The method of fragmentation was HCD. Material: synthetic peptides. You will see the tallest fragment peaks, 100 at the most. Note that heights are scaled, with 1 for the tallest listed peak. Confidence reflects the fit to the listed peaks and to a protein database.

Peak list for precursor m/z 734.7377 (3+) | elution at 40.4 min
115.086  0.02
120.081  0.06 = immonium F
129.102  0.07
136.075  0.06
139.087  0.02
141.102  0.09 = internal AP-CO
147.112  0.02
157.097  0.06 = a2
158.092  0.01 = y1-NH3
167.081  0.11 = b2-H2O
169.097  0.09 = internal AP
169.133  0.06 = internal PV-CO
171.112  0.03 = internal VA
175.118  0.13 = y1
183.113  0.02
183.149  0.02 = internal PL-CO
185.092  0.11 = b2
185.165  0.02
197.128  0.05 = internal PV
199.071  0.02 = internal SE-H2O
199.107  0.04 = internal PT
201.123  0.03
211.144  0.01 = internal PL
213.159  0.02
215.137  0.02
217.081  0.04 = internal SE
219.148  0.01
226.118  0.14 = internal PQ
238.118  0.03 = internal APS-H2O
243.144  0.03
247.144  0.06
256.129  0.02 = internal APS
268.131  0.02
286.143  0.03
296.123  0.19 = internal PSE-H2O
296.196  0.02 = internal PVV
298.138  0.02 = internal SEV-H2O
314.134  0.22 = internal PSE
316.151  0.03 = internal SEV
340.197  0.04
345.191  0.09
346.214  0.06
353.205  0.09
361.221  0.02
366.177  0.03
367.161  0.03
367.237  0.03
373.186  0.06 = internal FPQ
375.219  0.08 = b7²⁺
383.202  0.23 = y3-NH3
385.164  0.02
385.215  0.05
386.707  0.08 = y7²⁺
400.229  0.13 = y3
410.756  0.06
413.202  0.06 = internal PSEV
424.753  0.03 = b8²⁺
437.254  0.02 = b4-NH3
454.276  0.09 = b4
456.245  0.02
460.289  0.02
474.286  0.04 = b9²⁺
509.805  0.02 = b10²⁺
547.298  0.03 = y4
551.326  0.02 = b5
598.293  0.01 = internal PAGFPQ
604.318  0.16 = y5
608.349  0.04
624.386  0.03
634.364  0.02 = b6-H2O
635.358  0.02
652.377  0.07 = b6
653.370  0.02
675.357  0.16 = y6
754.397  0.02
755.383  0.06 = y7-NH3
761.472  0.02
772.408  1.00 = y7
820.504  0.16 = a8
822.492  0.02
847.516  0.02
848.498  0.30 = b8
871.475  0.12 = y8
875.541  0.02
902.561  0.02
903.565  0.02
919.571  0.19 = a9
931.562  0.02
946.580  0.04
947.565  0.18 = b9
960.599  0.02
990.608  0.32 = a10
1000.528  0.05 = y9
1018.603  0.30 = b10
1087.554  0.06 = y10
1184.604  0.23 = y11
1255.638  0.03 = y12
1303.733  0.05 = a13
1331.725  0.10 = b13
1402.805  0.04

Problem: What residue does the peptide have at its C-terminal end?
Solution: Arginine, i.e. R.

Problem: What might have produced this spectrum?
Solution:
- SPLRPTPVVAPSEVPAGFPQR, probability 0.99

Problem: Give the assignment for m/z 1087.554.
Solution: Peak m/z 1087.554 -> y10: the last 10 residues (SEVPAGFPQR), charge 1+.

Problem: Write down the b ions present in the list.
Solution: b2, b4, b5, b6, b7, b8, b9, b10 and b13.